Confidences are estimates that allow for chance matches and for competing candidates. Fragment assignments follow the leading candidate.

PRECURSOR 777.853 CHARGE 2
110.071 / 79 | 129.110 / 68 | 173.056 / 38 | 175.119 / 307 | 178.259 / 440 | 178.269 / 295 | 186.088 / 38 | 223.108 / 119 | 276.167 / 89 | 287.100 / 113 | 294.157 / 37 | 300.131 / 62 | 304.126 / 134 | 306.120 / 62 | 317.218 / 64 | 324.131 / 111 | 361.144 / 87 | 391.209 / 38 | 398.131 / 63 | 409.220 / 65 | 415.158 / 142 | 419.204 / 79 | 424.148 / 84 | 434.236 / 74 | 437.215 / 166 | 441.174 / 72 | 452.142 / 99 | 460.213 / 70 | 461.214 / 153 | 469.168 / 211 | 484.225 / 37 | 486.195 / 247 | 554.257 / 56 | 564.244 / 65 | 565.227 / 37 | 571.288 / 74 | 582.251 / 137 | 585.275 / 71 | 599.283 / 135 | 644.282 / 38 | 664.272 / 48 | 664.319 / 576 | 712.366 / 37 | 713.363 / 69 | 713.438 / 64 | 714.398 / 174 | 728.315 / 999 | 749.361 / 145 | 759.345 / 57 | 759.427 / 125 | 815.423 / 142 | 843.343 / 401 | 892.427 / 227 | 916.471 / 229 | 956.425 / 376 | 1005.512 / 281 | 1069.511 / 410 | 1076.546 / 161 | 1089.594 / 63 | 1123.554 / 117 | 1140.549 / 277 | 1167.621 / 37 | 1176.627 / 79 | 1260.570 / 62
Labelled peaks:
y1+ 175.12
y4+ 484.23
y6+ 728.32
y7+ 843.34
y8+ 956.43
y9+ 1069.51
y10+ 1140.55
b2+ 173.06
b3+ 287.10
b4+ 415.16
b5+ 486.20
b6+ 599.28
b7+ 712.37
y6-CH4SO+ 664.32
y8-CH4SO+ 892.43
y9-CH4SO+ 1005.51
y10-CH4SO+ 1076.55
b4-NH3+ 398.13
b5-NH3+ 469.17
b6-NH3+ 582.25
a6+ 571.29
int GNQ 300.13
immonium H 110.07
Sequence: DGNQALIDPM(ox)GHDR, 99%
Modified residues: oxidation on M10; Elemental formula: C62H99N21O24S; Intensity explained: 57%; Cleavages seen: 9 of 13; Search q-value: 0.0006; Organism: Rhizobium etli; Precursor neutral mass: 1553.691 Da; Order taken from the database: D1-G2, P9-M10, G11-D13

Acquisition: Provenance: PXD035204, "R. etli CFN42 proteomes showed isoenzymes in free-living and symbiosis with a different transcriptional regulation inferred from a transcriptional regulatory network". Sample origin: Rhizobium etli CFN 42. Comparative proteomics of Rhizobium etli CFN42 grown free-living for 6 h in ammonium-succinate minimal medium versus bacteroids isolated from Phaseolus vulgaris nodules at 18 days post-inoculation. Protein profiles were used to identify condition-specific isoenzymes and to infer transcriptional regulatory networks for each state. Enzyme: trypsin. Precursors were fragmented using HCD; instrument: LTQ.